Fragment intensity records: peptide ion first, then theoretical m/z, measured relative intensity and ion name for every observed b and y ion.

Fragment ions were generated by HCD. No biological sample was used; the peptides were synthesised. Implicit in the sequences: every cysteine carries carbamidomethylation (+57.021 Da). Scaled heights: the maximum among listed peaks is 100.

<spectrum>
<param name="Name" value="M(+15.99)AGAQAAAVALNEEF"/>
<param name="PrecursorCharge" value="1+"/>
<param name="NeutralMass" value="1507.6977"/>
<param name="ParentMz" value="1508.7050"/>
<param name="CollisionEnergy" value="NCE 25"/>
<mass_to_charge>347.1384 475.1969 546.2341 617.2712 651.2985 688.3083 722.3356 787.3767 821.4039 858.4138 892.4411 963.4782 971.4979 1034.5153 1085.5408 1162.5739 1214.5834 1290.6324 1343.6260</mass_to_charge>
<relInt>4 12 18 40 4 63 9 100 9 67 13 11 45 8 20 5 30 5 18</relInt>
<ann>"b4" "b5" "b6" "b7" "y5" "b8" "y6" "b9" "y7" "b10" "y8" "y9" "b11" "y10" "b12" "y11" "b13" "y13" "b14"</ann>
</spectrum>